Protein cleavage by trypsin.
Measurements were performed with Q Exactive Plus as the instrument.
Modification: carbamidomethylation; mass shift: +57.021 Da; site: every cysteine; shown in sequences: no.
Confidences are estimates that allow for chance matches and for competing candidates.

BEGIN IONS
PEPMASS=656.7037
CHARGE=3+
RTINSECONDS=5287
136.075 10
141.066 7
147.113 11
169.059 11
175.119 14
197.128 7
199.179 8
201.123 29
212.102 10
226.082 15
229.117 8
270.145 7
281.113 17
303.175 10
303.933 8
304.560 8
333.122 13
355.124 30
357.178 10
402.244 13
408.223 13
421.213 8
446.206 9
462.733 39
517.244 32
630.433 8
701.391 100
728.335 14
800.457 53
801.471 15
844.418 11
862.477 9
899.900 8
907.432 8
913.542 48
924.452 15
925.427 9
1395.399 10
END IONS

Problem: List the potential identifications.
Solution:
1. M(+15.99)NAIAPNLTILVGELVGAR (prob. 99%)

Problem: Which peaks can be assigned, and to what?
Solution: [(175.119, "y_1"), (303.175, "y_3"), (402.244, "y_4"), (701.391, "y_7"), (800.457, "y_8"), (913.542, "y_9"), (333.122, "b_3"), (446.206, "b_4"), (517.244, "b_5"), (728.335, "b_7"), (924.452, "b_9-H2O"), (212.102, "internal PN")]